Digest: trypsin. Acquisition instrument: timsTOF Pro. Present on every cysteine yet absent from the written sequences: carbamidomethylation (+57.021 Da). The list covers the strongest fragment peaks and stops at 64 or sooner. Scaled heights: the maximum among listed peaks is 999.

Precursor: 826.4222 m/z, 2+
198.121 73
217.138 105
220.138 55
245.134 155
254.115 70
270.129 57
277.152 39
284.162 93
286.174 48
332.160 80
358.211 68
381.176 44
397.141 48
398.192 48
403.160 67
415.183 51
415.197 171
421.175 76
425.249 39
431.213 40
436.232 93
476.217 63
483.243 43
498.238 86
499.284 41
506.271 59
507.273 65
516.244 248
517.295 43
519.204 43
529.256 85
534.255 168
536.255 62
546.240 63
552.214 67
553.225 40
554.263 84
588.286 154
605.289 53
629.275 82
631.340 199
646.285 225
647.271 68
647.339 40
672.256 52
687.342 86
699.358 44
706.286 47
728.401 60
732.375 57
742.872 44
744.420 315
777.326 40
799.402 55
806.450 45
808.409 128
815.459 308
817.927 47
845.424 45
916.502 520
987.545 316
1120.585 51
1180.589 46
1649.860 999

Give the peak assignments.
{"y4": 517.295, "y5 +N": 631.340, "y6 +L": 744.420, "y7 +A": 815.459, "y8 +T": 916.502, "y9 +A": 987.545, "b2 +MI": 245.134, "b3 +S": 332.160, "b5 +TT": 534.255, "y4-H2O": 499.284, "b4-H2O": 415.197, "b5-H2O": 516.244, "a2": 217.138, "internal-TAL": 286.174, "internal-STTM": 421.175}

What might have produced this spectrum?
1. MISTTMATALNEQIK	0.99

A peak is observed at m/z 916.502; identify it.
It is y8 at m/z 916.502: the last 8 residues (TALNEQIK), charge 1+.

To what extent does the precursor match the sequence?
Against the calculated m/z of 826.4233, the error is -1.4 ppm.

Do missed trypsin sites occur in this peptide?
None.